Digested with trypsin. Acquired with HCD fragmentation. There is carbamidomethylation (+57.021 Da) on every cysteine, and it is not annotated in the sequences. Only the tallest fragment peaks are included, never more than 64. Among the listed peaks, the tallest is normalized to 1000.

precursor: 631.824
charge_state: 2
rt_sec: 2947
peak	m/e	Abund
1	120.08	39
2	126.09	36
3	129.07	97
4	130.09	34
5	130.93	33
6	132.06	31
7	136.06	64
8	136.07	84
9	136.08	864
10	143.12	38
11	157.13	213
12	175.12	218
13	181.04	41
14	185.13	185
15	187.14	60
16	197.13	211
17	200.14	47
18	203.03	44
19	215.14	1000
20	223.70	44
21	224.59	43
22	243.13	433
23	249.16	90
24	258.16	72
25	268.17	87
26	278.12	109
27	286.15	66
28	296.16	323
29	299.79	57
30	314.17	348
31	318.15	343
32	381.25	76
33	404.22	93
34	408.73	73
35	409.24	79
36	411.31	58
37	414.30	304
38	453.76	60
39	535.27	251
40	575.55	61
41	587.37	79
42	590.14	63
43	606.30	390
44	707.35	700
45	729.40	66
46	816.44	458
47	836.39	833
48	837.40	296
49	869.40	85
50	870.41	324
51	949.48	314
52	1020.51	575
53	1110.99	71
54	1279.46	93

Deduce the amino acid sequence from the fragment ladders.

In neutral form, the 2+ precursor at m/z 631.824 has a mass of 1261.633 Da.

y ions: C-terminus first, starting mass water plus a proton (19.018):
y1 175.12: +156.10 = R
y3 404.22: +229.10 = possibly Q + T
y4 535.27: +131.05 = M
y5 606.30: +71.03 = A
y6 707.35: +101.05 = T
y7 836.39: +129.04 = E
y8 949.48: +113.09 = L/I
y9 1020.51: +71.03 = A
MH+ - last y ion: 242.13 = possibly E + L/I, or K + N

b ladder (N-terminus first), start = proton (1.007):
b2 243.13: +242.12 = possibly E + L/I, or K + N
b3 314.17: +71.04 = A

Partial sequence: (242.12 Da)ALETAM(229.10 Da)R. L stands for leucine or isoleucine, which have the same mass.

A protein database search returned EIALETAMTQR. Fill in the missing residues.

The gap of 242.12 is EI, calculated 242.127.
The gap of 229.10 is TQ, calculated 229.106.
Its calculated mass is 1261.634 Da, and the precursor gives 1261.633.

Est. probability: 99%
What each peak is:
ion	m/z
a2	215.14
y7	836.39
y6	707.35
y9	1020.51
b2	243.13
y5	606.30
b3	314.17
b3-18	296.16
y8	949.48
y4	535.27
y1	175.12
IA-28 internal	157.13
IA internal	185.13
y3	404.22
b4-18	409.24
y2-17	286.15